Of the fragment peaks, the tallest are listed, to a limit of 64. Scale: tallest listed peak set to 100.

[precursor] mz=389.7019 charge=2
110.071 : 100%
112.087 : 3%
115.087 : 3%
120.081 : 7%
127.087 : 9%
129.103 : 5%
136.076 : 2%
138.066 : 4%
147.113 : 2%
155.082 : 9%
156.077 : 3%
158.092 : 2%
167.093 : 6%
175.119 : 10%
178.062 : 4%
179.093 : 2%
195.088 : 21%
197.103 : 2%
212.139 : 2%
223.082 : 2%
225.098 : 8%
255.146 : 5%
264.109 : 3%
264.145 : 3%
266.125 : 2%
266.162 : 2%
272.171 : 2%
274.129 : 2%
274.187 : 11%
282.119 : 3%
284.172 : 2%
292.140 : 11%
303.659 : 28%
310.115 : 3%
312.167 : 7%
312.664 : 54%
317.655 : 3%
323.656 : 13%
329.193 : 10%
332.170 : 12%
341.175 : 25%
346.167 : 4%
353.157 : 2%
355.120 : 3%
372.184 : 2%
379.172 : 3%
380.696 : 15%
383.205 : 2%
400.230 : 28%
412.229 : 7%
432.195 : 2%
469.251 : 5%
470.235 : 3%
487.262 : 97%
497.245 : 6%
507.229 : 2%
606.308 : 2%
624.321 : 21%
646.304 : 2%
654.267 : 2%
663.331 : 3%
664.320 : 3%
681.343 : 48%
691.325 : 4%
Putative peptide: PGHSAGPR - 0.99
Mods: none | Chemical formula: C32H51N13O10 | Calculated monoisotopic mass: 777.3882 Da | Matched intensity: 85% | Protein match: Endoglin (ENG, P17813) | Protein positions: 225-232 | Precursor neutral mass: 777.389 Da | Order not shown by the fragments: none
Matched peaks: imm H 110.071, y5 487.262, y6^2 312.664, y7 681.343, y4 400.230, y6-18^2 303.659, y7^2 341.175, internal GH 195.088, y6 624.321, parent-18^2 380.696, y7-18^2 332.170, b3 292.140, y3 329.193, y1 175.119, b2 155.082, a2 127.087, internal HS 225.098, y3-17 312.167, internal GH-28 167.093, y5-18 469.251, y2-17 255.146, y7-18 663.331, y7-17 664.320, y5-17 470.235, b4 379.172, imm R-17 112.087, internal GHS 282.119, internal GHS-18 264.109, a3 264.145, y1-17 158.092, y4-17 383.205, y2 272.171, y6-18 606.308, b6 507.229, internal GHSA 353.157, internal HS-28 197.103, b5-18 432.195, b3-18 274.129

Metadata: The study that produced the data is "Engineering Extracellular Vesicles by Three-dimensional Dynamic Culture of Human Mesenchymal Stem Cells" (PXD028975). The sample comes from Homo sapiens. The sample: strain: primary bone marrow mesenchymal stem cells; material: extracellular vesicles from conditioned medium; treatment: 3D dynamic aggregate culture; medium: alpha-MEM with 10% EV-depleted fetal bovine serum; extract: PEG precipitation, S-trap digest, high pH reversed-phase fractionation. The digest was prepared with trypsin. Note that the instrument was Q Exactive HF.